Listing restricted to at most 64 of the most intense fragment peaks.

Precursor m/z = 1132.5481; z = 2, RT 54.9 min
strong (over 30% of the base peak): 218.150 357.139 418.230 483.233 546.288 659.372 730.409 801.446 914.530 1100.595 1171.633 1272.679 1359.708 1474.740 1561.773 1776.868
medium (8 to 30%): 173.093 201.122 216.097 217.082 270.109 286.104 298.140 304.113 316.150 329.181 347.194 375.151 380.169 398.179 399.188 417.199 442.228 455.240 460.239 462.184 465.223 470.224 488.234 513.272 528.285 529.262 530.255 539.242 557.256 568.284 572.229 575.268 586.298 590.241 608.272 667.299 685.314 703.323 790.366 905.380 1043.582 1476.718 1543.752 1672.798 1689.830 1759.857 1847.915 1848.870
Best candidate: LSDTASQSN[Deamidated]STAGELAALQAEAK
Conf.: confident, 99%
Formula: C92H154N26O40 | Precursor mass error: +0.0 ppm | Cleavages seen: 20 of 22
Marked peaks: 218.15 (y2) | 347.19 (y3) | 418.23 (y4) | 546.29 (y5) | 659.37 (y6) | 730.41 (y7) | 801.45 (y8) | 914.53 (y9) | 1043.58 (y10) | 1100.60 (y11) | 1171.63 (y12) | 1272.68 (y13) | 1359.71 (y14) | 1474.74 (y15) | 1561.77 (y16) | 1689.83 (y17) | 1776.87 (y18) | 1847.92 (y19) | 201.12 (b2) | 316.15 (b3) | 417.20 (b4) | 488.23 (b5) | 575.27 (b6) | 703.32 (b7) | 905.38 (b9) | 329.18 (y3-H2O) | 529.26 (y5-NH3) | 1543.75 (y16-H2O) | 1672.80 (y17-NH3) | 298.14 (b3-H2O) | 399.19 (b4-H2O) | 470.22 (b5-H2O) | 557.26 (b6-H2O) | 685.31 (b7-H2O) | 460.24 (a5) | 173.09 (int TA) | 216.10 (int SQ) | 217.08 (int DT) | 286.10 (int SDT-H2O) | 304.11 (int SDT) | 375.15 (int SDTA) | 442.23 (int LQAE)

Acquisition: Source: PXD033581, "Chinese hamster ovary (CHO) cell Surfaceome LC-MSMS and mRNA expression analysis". The sample was prepared from Cricetulus griseus. Sample conditions: strain: CHO cells; material: cells; extract: cell surface capture N-glycopeptides (biotin hydrazide, streptavidin, PNGaseF release). Cleavage enzyme: trypsin. Tandem mass spectra were obtained on Q Exactive HF-X.